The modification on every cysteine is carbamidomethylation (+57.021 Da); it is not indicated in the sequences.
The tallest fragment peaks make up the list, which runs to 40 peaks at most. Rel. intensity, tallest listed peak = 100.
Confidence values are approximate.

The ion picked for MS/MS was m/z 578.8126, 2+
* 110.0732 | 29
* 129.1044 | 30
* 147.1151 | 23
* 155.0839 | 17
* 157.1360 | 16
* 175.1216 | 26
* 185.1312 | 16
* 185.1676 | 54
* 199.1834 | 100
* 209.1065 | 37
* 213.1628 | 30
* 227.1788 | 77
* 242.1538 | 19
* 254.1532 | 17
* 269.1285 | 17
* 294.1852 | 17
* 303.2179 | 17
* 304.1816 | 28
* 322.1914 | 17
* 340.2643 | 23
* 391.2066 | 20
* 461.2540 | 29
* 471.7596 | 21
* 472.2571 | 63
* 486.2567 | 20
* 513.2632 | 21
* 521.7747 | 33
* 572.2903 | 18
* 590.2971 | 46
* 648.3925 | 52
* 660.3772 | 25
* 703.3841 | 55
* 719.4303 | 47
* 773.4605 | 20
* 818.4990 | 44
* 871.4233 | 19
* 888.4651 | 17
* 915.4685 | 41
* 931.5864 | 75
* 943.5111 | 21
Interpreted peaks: y1 (175.1216) | y4 (572.2903) | y7 (915.4685) | b2 (242.1538) | y3-H2O (391.2066) | y8-H2O(2+) (513.2632)
Likeliest peptide: IQETLYFSR (prob. 0.90)
Modifications: none
Calculated mass: 1155.5924 Da
Precursor error: +15.7 ppm
Cleavages seen: 3 of 8
Neutral mass: 1155.611 Da
Residues the ladder does not order: I1-Q2, E3-L5, Y6-S8

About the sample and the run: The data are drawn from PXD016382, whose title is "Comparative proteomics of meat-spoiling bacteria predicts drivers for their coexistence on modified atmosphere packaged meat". Conditions of this sample: material: bacterial cells; medium: meat simulation medium; time: exponential growth phase. Proteolysis was carried out with trypsin. Fragmentation by HCD; spectra measured on Q Exactive HF-X.